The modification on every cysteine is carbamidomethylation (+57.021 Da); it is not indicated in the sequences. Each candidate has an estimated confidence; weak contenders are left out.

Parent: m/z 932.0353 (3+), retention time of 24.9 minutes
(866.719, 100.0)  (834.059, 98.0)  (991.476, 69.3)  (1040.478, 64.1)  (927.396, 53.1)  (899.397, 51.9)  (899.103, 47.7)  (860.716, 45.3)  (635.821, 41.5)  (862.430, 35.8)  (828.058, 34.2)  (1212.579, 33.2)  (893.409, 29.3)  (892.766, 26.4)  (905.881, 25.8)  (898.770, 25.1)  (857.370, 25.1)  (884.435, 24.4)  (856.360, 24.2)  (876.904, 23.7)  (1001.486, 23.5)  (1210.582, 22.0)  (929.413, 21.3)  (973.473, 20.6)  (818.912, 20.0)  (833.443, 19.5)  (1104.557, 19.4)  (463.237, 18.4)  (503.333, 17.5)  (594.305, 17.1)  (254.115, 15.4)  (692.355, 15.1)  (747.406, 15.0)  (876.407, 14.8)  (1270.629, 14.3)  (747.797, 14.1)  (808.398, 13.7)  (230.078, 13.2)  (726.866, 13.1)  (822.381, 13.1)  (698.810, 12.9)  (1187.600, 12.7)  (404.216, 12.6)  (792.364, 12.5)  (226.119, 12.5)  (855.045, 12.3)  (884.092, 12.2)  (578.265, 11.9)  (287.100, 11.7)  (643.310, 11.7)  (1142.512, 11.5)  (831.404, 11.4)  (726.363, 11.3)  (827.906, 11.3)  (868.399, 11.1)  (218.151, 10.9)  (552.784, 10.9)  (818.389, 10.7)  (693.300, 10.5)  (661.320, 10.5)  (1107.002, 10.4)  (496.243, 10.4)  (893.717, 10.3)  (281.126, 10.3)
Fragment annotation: b2 = 230.078; b3 = 287.100; y8^2+ = 496.243; y4 = 503.333; y9^2+ = 552.784; y10-H3PO4^2+ = 594.305; b6 = 643.310; y6 = 747.406; y13-H3PO4^2+ = 792.364; y7 = 862.430; y8-H2O = 973.473; y8 = 991.476; y9 = 1104.557; y10-H3PO4 = 1187.600
What it could be: {"NDGVKESSES(ph)T(ph)NTT(ph)IEDEDTKVR": "15%", "NDGVKES(ph)SEST(ph)NTT(ph)IEDEDTKVR": "10%", "NDGVKES(ph)S(ph)ESTNTT(ph)IEDEDTKVR": "10%", "NDGVKESS(ph)EST(ph)NTT(ph)IEDEDTKVR": "10%"}

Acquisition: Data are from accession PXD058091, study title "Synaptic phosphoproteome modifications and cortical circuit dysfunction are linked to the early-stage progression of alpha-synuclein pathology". Sample: Mus musculus. Conditions of this sample: strain: C57; material: sensorimotor cortex homogenate; treatment: alpha-synuclein preformed fibrils; time: 3 months post-injection; extract: phosphopeptide enrichment (PolyMAC). Digestion of the proteins employed trypsin. Run on Orbitrap Fusion Lumos, fragmented with HCD.